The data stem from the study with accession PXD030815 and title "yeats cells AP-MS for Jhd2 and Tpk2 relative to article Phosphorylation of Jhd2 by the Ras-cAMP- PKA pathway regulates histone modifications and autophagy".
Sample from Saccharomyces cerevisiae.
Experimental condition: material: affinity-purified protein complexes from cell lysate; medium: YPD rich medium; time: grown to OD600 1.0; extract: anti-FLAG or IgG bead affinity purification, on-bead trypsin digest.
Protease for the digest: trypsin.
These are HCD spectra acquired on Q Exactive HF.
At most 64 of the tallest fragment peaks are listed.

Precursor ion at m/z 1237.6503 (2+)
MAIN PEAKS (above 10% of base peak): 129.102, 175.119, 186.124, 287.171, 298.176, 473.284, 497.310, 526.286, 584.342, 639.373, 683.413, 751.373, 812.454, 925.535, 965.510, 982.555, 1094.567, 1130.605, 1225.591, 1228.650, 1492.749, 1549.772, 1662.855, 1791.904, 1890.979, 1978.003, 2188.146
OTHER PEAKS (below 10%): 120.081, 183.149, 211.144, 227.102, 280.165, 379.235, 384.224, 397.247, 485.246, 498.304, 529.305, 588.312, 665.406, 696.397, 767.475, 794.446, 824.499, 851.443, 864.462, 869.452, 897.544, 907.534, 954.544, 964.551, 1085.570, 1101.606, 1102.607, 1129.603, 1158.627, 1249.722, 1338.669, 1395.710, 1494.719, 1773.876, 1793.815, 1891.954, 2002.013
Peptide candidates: {"TGKPLSVELGPGLMETIYDGIQR": "99%"}
Chemical formula: C109H180N28O35S; Precursor mass error: -1.1 ppm; Intensity explained: 83%; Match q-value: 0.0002; Protein match: V-type proton ATPase catalytic subunit A (VMA1, P17255); Protein positions: 89-111; Organism: Saccharomyces cerevisiae
Ions assigned: 175.119 -> y(1) | 473.284 -> y(4) | 588.312 -> y(5) | 751.373 -> y(6) | 864.462 -> y(7) | 965.510 -> y(8) | 1094.567 -> y(9) | 1225.591 -> y(10) | 1338.669 -> y(11) | 1395.710 -> y(12) | 1492.749 -> y(13) | 1549.772 -> y(14) | 1662.855 -> y(15) | 1791.904 -> y(16) | 1890.979 -> y(17) | 1978.003 -> y(18) | 2188.146 -> y(20) | 1158.627 -> y(21)²⁺ | 287.171 -> b(3) | 384.224 -> b(4) | 497.310 -> b(5) | 584.342 -> b(6) | 683.413 -> b(7) | 812.454 -> b(8) | 925.535 -> b(9) | 982.555 -> b(10) | 1249.722 -> b(13) | 2002.013 -> b(19) | 1773.876 -> y(16)-H2O | 1085.570 -> y(20)-H2O²⁺ | 665.406 -> b(7)-H2O | 794.446 -> b(8)-H2O | 907.534 -> b(9)-H2O | 964.551 -> b(10)-H2O | 897.544 -> a(9) | 1228.650 -> parent-H2O²⁺ | 183.149 -> PL-CO internal | 186.124 -> GK internal | 211.144 -> PL internal | 280.165 -> PLS-H2O internal | 298.176 -> PLS internal | 397.247 -> PLSV internal | 526.286 -> PLSVE internal | 639.373 -> PLSVEL internal